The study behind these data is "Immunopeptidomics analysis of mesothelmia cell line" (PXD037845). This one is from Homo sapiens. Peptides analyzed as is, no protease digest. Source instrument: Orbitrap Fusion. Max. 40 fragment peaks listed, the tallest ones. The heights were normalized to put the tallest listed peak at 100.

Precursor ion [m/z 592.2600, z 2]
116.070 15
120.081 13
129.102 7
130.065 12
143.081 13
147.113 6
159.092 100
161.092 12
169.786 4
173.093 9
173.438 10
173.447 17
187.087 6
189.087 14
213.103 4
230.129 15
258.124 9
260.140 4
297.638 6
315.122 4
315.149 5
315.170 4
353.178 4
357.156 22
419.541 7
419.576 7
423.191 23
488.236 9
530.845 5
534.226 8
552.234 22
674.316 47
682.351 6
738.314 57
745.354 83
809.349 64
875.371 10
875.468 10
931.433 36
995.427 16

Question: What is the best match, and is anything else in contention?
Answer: {"STWAWEM(ox)EK": "near certain"}

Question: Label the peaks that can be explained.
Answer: 159.09 is immonium W, 745.35 is y6-CH4SO, 809.35 is y6, 738.31 is y5, 674.32 is y5-CH4SO, 931.43 is y7-CH4SO, 423.19 is y3, 552.23 is y4, 357.16 is b3-H2O, 995.43 is y7, 230.13 is WA-CO internal, 189.09 is b2, 161.09 is a2, 258.12 is WA internal, 488.24 is y4-CH4SO, 534.23 is y4-H2O, 129.10 is y1-H2O, 147.11 is y1

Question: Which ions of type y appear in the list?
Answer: y1, y3, y4, y5, y6 and y7.

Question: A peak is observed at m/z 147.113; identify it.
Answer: m/z 147.113: y1, the last residue (K), charge 1+.